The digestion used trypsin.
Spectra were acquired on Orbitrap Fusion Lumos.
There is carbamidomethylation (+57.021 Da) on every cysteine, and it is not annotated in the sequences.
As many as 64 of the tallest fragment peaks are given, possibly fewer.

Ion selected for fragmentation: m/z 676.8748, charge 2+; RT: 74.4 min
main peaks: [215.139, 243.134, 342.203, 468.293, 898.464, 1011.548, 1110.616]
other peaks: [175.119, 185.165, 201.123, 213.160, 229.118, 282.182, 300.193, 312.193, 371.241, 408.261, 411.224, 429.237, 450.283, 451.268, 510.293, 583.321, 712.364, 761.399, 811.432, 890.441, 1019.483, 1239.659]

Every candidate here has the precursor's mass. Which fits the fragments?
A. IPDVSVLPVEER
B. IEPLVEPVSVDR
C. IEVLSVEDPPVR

The answer is IEVLSVEDPPVR, option C. b and y ions with a match: 2 for A, 4 for B and 12 for C.

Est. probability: 0.99
Marked peaks: 175.119: y1; 185.165: VL-CO internal; 201.123: LS internal; 213.160: VL internal; 215.139: a2; 229.118: EV internal; 243.134: b2; 282.182: VLS-H2O internal; 300.193: VLS internal; 342.203: b3; 371.241: y3; 429.237: EVLS internal; 450.283: y4-H2O; 451.268: y4-NH3; 468.293: y4; 583.321: y5; 712.364: y6; 811.432: y7; 898.464: y8; 1011.548: y9; 1110.616: y10; 1239.659: y11